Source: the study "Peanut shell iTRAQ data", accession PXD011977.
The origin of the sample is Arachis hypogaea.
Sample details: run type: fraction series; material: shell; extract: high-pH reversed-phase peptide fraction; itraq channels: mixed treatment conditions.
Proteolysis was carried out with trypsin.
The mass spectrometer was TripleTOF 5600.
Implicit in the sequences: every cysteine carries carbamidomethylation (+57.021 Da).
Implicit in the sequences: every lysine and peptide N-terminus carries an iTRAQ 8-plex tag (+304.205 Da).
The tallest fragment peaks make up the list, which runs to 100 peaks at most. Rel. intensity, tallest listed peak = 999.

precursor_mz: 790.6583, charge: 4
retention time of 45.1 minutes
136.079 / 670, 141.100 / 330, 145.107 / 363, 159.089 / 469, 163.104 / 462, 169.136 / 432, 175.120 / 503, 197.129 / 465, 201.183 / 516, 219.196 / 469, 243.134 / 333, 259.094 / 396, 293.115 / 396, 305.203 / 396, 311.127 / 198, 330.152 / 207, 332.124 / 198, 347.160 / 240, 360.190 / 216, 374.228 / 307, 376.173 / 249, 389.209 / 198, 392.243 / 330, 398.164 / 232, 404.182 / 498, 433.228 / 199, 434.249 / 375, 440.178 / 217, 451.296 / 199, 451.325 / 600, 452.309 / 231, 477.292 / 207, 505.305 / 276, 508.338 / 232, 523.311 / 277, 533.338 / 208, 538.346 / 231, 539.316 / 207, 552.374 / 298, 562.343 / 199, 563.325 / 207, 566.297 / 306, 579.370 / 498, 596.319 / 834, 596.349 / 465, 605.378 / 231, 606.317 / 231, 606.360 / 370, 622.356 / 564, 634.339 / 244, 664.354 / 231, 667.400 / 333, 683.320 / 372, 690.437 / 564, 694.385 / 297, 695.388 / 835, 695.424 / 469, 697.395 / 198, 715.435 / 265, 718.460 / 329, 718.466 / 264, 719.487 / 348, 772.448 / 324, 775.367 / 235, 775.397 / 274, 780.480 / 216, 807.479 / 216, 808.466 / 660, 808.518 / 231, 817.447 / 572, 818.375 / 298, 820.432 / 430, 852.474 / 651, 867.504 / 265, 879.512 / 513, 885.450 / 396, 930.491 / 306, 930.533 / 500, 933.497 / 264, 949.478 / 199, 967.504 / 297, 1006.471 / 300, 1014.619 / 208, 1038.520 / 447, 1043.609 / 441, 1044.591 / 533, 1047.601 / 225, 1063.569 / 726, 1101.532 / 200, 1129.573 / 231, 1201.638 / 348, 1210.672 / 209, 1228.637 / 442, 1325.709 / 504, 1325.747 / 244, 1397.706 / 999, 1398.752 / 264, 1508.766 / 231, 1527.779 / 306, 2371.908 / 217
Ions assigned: y1 451.33, y2 552.37, y3 715.44, y4 852.47, y5 967.50, y7 1201.64, y11(2+) 820.43, b1 392.24, b2 539.32, b6 879.51, b9 1228.64, y10-18 1508.77, b8-18 1063.57
Plausible peptides:
  SFGVIAN[+0.9840]SFYELEPVYADHYTK | possible, 50%
  SFGVIANSFYELEPVYADHYTK with an M+1 precursor | possible, 45%
Either deamidation, or the instrument picked a heavier isotope.
Measured neutral mass: 3158.604 Da